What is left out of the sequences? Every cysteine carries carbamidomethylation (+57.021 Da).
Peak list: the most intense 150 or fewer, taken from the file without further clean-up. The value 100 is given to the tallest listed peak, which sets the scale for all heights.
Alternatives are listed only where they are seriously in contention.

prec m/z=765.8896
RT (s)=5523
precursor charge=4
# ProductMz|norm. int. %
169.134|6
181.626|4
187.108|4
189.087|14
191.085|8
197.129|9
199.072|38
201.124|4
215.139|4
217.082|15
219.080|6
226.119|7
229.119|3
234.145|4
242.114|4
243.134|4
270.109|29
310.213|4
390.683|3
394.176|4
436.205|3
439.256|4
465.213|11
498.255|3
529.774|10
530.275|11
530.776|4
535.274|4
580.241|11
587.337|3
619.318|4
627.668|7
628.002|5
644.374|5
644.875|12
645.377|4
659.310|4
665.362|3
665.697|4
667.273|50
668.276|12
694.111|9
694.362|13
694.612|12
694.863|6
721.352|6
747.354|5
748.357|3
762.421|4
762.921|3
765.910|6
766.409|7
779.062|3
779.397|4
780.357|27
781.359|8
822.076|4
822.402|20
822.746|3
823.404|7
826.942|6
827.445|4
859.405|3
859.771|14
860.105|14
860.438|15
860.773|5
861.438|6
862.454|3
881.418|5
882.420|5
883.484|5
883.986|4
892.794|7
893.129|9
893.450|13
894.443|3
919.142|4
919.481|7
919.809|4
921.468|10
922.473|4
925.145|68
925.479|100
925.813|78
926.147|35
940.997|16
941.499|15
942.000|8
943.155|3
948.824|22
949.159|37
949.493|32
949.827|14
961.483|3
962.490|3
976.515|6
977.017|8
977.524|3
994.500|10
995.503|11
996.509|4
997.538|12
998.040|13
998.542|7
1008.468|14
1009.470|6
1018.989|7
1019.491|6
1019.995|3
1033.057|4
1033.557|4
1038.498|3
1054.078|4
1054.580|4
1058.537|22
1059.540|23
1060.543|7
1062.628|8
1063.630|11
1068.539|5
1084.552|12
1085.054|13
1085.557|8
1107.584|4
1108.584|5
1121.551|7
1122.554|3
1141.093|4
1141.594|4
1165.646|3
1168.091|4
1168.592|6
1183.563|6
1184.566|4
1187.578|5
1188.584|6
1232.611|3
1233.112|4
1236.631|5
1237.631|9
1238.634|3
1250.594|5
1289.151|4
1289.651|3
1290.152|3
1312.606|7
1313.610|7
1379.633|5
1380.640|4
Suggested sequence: DTAPVLEGLKGEEITKEEIDILSDACSK
Conf.: 99%
Mods: only the fixed ones
Elemental formula: C130H218N32O50S
Theoretical neutral mass: 3059.5220 Da
Precursor mass error: +2.4 ppm
Cleavages seen: 18 of 27
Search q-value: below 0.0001
Precursor neutral mass: 3059.529 Da
Order not fixed by the main ion series: D1-T2, G8-K10, G11-K16, S27-K28
Peaks accounted for:
y2	234.145
y3	394.176
y4	465.213
y5	580.241
y6	667.273
y7	780.357
y7 2+	390.683
y9	1008.468
y10	1121.551
y11	1250.594
y12	1379.633
y18 2+	1018.989
y21 2+	1168.091
y21 3+	779.062
y22 2+	1232.611
y22 3+	822.076
y23 2+	1289.151
y23 3+	859.771
y24 3+	892.794
y25 3+	925.145
y25 4+	694.111
y26 3+	948.824
b2	217.082
b20 2+	1084.552
b21 2+	1141.093
b2-H2O	199.072
b3-H2O	270.109
a2	189.087
int. PV-CO	169.134
int. PV	197.129
int. LS	201.124
int. IT	215.139
int. ID	229.119
int. LE	243.134
int. PVL	310.213
int. PVLE	439.256
y6 isotope	668.276
y25 4+ isotope	694.362
y25 4+ 2nd isotope	694.612
y25 4+ 3rd isotope	694.863
y21 3+ isotope	779.397
y7 isotope	781.359
y23 3+ isotope	860.105
y23 3+ 2nd isotope	860.438
y23 3+ 3rd isotope	860.773
y24 3+ isotope	893.129
y25 3+ isotope	925.479
y25 3+ 2nd isotope	925.813
y25 3+ 3rd isotope	926.147
y26 3+ isotope	949.159
y26 3+ 2nd isotope	949.493
y26 3+ 3rd isotope	949.827
y9 isotope	1009.470
y18 2+ isotope	1019.491
y18 2+ 2nd isotope	1019.995
b20 2+ isotope	1085.054
b20 2+ 2nd isotope	1085.557
y10 isotope	1122.554
b21 2+ isotope	1141.594
y21 2+ isotope	1168.592
y22 2+ isotope	1233.112
y23 2+ isotope	1289.651
y23 2+ 2nd isotope	1290.152
y12 isotope	1380.640
Likely co-fragmented peptide: SMEDFVTWVDSSK (2+), giving b2 219.080, y4 436.205, y5 535.274, y6 721.352, y7 822.402, y8 921.468, y9 1068.539, y10 1183.563, y11 1312.606

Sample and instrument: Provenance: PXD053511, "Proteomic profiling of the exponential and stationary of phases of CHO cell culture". The analysed material came from Cricetulus griseus. Conditions of this sample: strain: CHO-K1GS (non-antibody producing); material: cell pellet; medium: CD FortiCHO with 4 mM L-glutamine; treatment: cycloheximide before harvest; dose: 100 µg/ml for 5 min; time: 96 h (exponential phase). For digestion, trypsin was used. Peptides were fragmented with HCD and the spectra were recorded on Orbitrap Eclipse.